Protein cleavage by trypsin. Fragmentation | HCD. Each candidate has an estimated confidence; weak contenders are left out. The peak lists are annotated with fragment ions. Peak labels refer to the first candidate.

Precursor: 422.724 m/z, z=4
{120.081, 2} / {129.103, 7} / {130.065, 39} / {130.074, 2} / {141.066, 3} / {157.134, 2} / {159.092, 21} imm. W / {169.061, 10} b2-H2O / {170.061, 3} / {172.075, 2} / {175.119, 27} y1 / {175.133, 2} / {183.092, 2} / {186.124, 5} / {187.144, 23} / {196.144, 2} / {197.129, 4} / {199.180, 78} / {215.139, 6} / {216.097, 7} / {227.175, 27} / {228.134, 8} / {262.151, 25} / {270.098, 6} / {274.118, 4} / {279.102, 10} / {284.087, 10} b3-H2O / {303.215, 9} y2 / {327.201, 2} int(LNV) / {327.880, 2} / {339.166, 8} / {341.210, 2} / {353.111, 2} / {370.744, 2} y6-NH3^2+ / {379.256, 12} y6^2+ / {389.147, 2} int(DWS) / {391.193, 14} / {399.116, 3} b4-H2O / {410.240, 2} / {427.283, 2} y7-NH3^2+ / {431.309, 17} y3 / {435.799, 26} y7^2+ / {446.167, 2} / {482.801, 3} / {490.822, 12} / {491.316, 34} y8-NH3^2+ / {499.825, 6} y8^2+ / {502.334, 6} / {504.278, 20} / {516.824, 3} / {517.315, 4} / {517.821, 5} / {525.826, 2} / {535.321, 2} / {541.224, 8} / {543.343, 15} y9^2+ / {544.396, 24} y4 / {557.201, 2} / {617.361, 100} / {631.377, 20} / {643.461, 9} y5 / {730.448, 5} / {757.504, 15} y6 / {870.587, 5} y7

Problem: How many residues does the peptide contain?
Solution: 14 residues.

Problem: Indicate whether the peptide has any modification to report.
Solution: No, none.

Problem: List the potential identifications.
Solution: EGDDWSQLNVLKKR - almost certain, 99%